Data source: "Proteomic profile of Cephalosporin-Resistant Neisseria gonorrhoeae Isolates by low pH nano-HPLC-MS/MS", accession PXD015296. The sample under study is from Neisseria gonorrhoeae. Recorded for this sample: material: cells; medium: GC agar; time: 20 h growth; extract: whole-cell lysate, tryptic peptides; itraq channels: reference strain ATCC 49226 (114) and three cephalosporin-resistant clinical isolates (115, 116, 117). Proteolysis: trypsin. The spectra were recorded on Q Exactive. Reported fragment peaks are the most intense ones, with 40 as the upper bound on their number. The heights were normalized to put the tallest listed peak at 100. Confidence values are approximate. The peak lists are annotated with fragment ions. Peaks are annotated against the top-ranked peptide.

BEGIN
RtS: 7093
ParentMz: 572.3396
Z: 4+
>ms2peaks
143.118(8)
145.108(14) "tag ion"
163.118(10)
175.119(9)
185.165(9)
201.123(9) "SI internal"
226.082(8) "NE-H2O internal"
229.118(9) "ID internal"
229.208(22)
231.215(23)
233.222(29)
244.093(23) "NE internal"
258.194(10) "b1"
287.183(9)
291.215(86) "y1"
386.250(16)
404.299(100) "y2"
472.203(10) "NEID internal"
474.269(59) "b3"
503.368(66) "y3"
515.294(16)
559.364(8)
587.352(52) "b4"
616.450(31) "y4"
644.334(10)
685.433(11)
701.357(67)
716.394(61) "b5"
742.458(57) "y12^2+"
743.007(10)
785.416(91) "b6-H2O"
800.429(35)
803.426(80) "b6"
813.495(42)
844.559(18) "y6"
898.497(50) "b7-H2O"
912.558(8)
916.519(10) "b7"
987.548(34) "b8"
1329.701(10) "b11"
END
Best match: (itraq4)-LSELESIAVNEIDILVLK(itraq4) (99%)
Modifications: an iTRAQ 4-plex tag on the N-terminus and an iTRAQ 4-plex tag on K18; Formula: C98[13C]6H180N22[15N]2O32; Theoretical neutral mass: 2285.3337 Da; Protein match: Large ribosomal subunit protein uL15 (rplO, Q5F5U6); Precursor neutral mass: 2285.329 Da; Order not fixed by the main ion series: S2-E3, V9-E11, D13-I14